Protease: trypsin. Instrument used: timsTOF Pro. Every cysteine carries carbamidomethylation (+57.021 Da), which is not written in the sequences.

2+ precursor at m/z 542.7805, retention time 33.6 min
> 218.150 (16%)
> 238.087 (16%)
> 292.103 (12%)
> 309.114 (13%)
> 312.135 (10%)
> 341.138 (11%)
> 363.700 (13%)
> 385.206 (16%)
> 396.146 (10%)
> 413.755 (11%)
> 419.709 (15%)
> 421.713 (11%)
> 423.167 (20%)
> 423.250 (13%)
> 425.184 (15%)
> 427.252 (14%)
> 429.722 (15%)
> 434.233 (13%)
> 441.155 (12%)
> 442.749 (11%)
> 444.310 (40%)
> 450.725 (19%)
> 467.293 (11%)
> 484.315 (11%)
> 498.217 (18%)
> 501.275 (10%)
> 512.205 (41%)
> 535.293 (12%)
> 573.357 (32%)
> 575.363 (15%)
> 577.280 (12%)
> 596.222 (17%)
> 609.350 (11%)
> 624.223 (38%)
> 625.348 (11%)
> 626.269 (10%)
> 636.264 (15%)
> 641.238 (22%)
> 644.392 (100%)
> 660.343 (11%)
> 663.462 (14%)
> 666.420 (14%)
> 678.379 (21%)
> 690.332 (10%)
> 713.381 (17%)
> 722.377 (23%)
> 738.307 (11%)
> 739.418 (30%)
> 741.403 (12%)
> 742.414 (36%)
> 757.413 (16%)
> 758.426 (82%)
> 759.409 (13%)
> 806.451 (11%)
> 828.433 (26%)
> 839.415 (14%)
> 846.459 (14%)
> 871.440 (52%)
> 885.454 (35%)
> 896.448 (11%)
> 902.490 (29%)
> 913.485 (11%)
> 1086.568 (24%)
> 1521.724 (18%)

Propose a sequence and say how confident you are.
* (pyro)-QAGSNAEIIAK | 0.99

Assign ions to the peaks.
  218.15 y2
  444.31 y4
  573.36 y5
  644.39 y6
  758.43 y7
  902.49 y9
  512.21 b6
  641.24 b7
  741.40 y7-NH3
  828.43 y8-NH3
  885.45 y9-NH3
  442.75 y9-H2O^2+
  309.11 b4-H2O
  423.17 b5-H2O
  624.22 b7-NH3
  427.25 int AEII

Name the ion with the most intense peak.
What appears at m/z 644.392 is y6, namely the last 6 residues (AEIIAK), charge 1+.

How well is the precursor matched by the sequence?
The computed m/z is 542.7853; the error is therefore -8.8 ppm.

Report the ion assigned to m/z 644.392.
m/z 644.392 is labelled y6, which refers to the last 6 residues (AEIIAK), charge 1+.

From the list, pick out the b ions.
b6 and b7.